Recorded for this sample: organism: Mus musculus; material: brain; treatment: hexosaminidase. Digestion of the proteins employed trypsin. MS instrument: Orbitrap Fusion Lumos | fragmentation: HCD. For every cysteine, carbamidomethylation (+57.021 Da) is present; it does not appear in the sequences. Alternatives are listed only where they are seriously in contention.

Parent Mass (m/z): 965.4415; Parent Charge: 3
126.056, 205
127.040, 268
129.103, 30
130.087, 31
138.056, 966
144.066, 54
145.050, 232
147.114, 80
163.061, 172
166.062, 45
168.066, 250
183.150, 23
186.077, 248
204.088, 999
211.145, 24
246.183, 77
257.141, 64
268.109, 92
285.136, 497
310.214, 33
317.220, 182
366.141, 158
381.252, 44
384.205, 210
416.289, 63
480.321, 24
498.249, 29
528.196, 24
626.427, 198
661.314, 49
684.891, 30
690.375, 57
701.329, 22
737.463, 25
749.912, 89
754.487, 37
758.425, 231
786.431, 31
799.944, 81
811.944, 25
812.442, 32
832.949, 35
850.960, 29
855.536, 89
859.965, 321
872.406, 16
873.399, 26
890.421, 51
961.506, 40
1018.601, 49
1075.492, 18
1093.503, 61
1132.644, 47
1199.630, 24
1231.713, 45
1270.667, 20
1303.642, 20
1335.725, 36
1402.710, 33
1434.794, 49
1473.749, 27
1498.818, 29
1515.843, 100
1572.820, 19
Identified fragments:
y1-H2O 129.10
y1-NH3 130.09
y1 147.11
y2 246.18
y14-NH3 2+ 749.91
y14 2+ 758.43
y17 2+ 961.51
b19-H2O 2+ 1093.50
y12 1303.64
y13 1402.71
y14-NH3 1498.82
y14 1515.84
Interpretation: NYM[+15.9949]SNPSYNYEIVNRASLACGPMVK
P(correct): 60%
Precursor neutral mass: 2893.303 Da